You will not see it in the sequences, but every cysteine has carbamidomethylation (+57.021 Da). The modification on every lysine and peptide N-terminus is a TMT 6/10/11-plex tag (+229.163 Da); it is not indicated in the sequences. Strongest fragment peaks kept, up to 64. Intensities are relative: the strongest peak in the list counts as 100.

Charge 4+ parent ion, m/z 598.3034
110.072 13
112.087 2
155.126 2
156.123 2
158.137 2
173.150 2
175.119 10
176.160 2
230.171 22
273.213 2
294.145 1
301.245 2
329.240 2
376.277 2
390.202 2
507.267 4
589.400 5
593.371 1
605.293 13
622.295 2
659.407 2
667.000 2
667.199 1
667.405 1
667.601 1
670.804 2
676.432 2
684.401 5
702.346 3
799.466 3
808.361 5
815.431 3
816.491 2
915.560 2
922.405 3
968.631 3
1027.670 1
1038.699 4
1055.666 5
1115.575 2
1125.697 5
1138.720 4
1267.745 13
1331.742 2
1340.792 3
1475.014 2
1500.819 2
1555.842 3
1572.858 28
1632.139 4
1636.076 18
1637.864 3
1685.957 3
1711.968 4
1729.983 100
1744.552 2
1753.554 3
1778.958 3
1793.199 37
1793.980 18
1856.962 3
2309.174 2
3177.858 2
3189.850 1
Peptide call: VQAM[Oxidation]KSPDHNGEDNFAR (90%)
Intensity explained: 21% | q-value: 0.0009 | From protein: Tyrosine-protein phosphatase non-receptor type 12 (PTPN12, Q05209) | Protein positions: 14-30 | Organism: Homo sapiens | Order not shown by the fragments: Q2-D8, G11-E12, N14-A16
Assignments: 230.171 tag ion; 110.072 imm(H); 1267.745 b8-CH4SO; 175.119 y1; 1055.666 b6-CH4SO; 808.361 y7; 507.267 y4; 922.405 y8; 968.631 b5-CH4SO; 1331.742 b8; 622.295 y5; 301.245 a1; 329.240 b1; 112.087 imm(R-NH3)

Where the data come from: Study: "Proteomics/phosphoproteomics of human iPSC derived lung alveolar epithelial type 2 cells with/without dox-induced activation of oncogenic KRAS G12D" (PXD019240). Biological source: Homo sapiens. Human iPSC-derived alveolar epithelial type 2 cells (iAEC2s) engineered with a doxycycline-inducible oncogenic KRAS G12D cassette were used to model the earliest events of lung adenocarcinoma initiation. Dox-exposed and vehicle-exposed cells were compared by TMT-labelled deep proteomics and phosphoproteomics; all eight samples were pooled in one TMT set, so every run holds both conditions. Sample conditions: strain: iPSC line with NKX2-1 GFP and SFTPC tdTomato reporters; material: iPSC-derived alveolar epithelial type 2 cells; genotype: doxycycline-inducible KRAS G12D in AAVS1; extract: whole proteome; tmt mix: doxycycline vs vehicle. The peptides result from digestion with trypsin. Note that the instrument was Q Exactive HF-X. Note that fragments of known charge are reported as if singly charged.